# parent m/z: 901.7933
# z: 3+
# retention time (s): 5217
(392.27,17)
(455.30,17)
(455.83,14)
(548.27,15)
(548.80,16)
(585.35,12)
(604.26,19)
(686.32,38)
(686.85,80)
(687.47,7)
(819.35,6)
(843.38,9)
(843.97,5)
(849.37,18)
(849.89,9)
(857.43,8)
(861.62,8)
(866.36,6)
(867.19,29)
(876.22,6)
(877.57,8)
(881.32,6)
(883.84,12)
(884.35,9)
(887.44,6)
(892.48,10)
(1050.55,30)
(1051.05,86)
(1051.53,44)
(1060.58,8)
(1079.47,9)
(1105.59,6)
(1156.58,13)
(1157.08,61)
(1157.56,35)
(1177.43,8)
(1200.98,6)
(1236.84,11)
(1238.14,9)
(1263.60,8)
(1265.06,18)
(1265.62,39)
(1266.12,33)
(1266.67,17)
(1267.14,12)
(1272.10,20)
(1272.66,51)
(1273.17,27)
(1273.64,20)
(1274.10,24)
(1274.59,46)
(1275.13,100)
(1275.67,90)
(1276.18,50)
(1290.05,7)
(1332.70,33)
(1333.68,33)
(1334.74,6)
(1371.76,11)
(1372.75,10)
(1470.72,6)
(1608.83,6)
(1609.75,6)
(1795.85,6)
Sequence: [TMTpro]-SPDGGWSLIDFEGEPARPLAER (85%)
Modifications: a TMTpro tag on the N-terminus | Molecular formula: C114[13C]7H184N30[15N]2O38 | Share of listed intensity explained: 26% | Bonds covered: 9 of 21 | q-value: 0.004 | Order not shown by the fragments: P2-D3, G4-S7, L8-D10, F11-E12, G13-E14, P15-R17, P18-A20
Assigned peaks: 392.27 is b1, 455.30 is y8++, 548.80 is y10++, 585.35 is y5, 604.26 is b3, 686.85 is y12++, 857.43 is y15++, 887.44 is b6-NH3, 892.48 is y8-NH3, 1050.55 is y19++, 1200.98 is b20++, 1265.62 is b21++, 1332.70 is b10, 1333.68 is b10 iso1, 1371.76 is y12, 1372.75 is y12 iso1, 1608.83 is b12, 1609.75 is b12 iso1

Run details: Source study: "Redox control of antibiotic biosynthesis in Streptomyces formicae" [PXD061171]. Sample species: Streptomyces formicae. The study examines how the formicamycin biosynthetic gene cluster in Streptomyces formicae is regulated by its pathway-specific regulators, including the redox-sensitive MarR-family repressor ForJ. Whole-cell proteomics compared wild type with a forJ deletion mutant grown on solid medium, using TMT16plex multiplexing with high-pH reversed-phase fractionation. Recorded for this sample: material: whole-cell biomass; medium: SFM agar; time: 5 days growth. Proteolytic enzyme: trypsin. Recorded with CID fragmentation (instrument: Orbitrap Eclipse). The fragment scans are low resolution (about ±0.5 m/z).